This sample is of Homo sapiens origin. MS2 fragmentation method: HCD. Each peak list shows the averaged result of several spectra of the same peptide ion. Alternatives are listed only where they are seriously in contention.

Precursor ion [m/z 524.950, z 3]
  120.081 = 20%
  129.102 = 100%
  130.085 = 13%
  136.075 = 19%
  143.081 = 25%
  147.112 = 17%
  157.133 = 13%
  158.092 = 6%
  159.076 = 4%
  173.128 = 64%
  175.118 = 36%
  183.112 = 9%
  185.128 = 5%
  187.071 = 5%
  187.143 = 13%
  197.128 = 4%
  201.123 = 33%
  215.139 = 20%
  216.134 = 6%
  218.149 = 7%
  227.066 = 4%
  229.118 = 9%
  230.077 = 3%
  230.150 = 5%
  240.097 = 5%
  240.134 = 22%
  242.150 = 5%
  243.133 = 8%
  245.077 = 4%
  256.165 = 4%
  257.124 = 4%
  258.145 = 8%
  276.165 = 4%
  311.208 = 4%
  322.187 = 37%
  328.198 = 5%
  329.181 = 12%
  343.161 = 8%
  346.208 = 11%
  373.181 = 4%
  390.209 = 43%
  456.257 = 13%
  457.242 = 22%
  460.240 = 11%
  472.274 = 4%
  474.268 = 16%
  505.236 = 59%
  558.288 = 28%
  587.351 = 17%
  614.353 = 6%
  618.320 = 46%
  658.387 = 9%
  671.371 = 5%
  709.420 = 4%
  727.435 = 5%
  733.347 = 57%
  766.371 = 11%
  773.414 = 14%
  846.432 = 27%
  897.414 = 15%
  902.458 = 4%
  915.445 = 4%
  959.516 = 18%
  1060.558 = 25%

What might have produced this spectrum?
#1 VGNNKTLLDIDNTR [0.99]

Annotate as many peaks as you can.
  129.102 a2
  505.236 y4
  733.347 y6
  618.320 y5
  390.209 y3
  175.118 y1
  201.123 int LD-CO
  846.432 y7
  1060.558 y9
  215.139 int TL
  959.516 y8
  187.143 int TL-CO
  229.118 int LD
  343.161 int IDN
  158.092 y1-NH3
  230.150 int KT
  276.165 y2
  373.181 y3-NH3
  197.128 int TL-H2O
  230.077 int DN

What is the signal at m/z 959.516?
The identity of the m/z 959.516 peak is y8: the last 8 residues (LLDIDNTR), charge 1+.